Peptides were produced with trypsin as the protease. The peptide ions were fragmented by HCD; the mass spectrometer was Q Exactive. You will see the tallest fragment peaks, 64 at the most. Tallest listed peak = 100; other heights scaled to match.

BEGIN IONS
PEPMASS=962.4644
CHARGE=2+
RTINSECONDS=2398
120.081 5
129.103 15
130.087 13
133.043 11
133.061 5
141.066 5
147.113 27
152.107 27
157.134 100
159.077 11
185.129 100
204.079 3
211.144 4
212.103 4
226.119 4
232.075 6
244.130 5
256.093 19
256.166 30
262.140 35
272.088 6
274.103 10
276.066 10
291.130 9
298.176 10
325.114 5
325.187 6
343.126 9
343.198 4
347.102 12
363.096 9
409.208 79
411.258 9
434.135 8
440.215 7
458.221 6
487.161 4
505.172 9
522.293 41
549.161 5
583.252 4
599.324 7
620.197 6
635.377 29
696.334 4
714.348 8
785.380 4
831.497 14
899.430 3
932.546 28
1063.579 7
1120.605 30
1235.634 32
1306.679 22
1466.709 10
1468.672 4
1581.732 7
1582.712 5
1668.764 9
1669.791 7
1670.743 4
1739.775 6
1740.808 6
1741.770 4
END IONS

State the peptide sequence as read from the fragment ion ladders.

Taking the precursor at m/z 962.4644 with its charge of 2+, we get a neutral mass of 1922.914 Da.

The y ladder begins at 19.018 (water plus a proton) and is read from the C-terminus:
y1 147.113: +128.095 = K
y2 262.140: +115.027 = D
y3 409.208: +147.068 = F
y4 522.293: +113.085 = L/I
y5 635.377: +113.084 = L/I
y 831.497: +196.120 = possibly P + V (order not shown)
y 932.546: +101.049 = T
y 1063.579: +131.033 = M
y 1120.605: +57.026 = G
y 1235.634: +115.029 = D
y 1306.679: +71.045 = A
y 1466.709: +160.030 = C(+57.02)
y 1581.732: +115.023 = D
y 1668.764: +87.032 = S
Last y ion to MH+: 255.16 = possibly R + V (order not shown)

The b-ion series, read from the N-terminus, with a start of 1.007 (one proton):
b2 185.129: +184.122 = possibly A + L/I (order not shown)
b3 256.166: +71.037 = A
b4 343.198: +87.032 = S
b5 458.221: +115.023 = D

Partial sequence: <184.122>ASDC[Carbamidomethyl]ADGMT<196.120>LLFDK. Mass does not tell L from I, so L stands for either.

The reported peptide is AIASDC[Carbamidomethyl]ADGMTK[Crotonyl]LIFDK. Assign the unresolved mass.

- AI: calculated 184.121, observed 184.122
- K[Crotonyl]: calculated 196.121, observed 196.120
Calculated mass 1922.912 Da; observed 1922.914 Da.

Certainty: 99%
Peak labels:
120.081 → imm. F
129.103 → y1-H2O
130.087 → y1-NH3
133.043 → imm. C(cam)
141.066 → int AS-H2O
147.113 → y1
157.134 → a2
159.077 → int AS
185.129 → b2
204.079 → int C[Carbamidomethyl]A-CO
232.075 → int C[Carbamidomethyl]A
244.130 → y2-H2O
256.093 → int ASD-H2O
256.166 → b3
262.140 → y2
274.103 → int ASD
276.066 → int DC[Carbamidomethyl]
298.176 → int TK[Crotonyl]
325.187 → b4-H2O
343.198 → b4
347.102 → int DC[Carbamidomethyl]A
363.096 → int SDC[Carbamidomethyl]
409.208 → y3
411.258 → int TK[Crotonyl]L
434.135 → int ASDC[Carbamidomethyl]
440.215 → b5-H2O
458.221 → b5
522.293 → y4
635.377 → y5
831.497 → y6
932.546 → y7
1063.579 → y8
1120.605 → y9
1235.634 → y10
1306.679 → y11
1466.709 → y12
1581.732 → y13
1668.764 → y14